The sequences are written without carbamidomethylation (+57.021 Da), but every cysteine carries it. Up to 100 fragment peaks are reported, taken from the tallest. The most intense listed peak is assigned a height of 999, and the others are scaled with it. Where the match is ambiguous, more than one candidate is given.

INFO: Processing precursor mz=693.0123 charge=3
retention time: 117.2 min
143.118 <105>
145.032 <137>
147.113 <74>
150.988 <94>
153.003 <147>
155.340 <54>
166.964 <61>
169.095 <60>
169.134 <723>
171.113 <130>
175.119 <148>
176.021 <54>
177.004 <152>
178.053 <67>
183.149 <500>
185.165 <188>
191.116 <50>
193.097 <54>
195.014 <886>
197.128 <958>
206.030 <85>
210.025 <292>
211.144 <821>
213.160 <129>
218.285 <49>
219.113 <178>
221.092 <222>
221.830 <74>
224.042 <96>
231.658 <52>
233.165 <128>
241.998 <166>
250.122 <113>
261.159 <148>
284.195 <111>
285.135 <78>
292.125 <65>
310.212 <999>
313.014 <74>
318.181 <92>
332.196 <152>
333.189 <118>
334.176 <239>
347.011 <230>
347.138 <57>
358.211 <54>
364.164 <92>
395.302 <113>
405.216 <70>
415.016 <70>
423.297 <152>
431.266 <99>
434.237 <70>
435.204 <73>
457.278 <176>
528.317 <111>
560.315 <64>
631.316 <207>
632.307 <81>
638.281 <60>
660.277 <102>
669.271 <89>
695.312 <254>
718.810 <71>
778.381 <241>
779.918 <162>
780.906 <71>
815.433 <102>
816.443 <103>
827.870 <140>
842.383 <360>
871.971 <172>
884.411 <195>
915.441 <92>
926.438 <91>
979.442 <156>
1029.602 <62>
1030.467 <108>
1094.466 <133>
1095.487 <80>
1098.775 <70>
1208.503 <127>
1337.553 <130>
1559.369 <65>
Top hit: LPVIFAVENN(deam)HFGM(ox)GTSAR
Certainty: 85%
Alternatives: LPVIFAVEN(deam)NHFGM(ox)GTSAR - 10%
Too few site-determining ions to place the modification firmly.
Mods: deamidation on N10 and oxidation on M14 | Elemental formula: C92H141N25O28S | Explained intensity: 42% | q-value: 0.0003 | Residues whose order the peaks leave open: L1-P2, F5-A6, G13-G15, S17-A18
Interpreted peaks (first sequence): b3 310.212, b2 211.144, a2 183.149, y8 842.383, y7 695.312, y8-CH4SO 778.381, y7-CH4SO 631.316, y16++ 884.411, internal-PVIF 457.278, y9 979.442, b4 423.297, internal-IFA 332.196, y1 175.119, y15++ 827.870, y10 1094.466, y12 1337.553, y11 1208.503, y3 333.189, a4 395.302, internal-PVIFA 528.317, y10-CH4SO 1030.467, y12-H2O++ 660.277, internal-VIFA 431.266, y9-CH4SO 915.441, internal-FAV 318.181, y12++ 669.271, y13++ 718.810, y4 434.237

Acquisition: Species listed for the study: Leishmania tarentolae and Trypanosoma cruzi cruzi. Enzyme: trypsin. Data acquired on Q Exactive.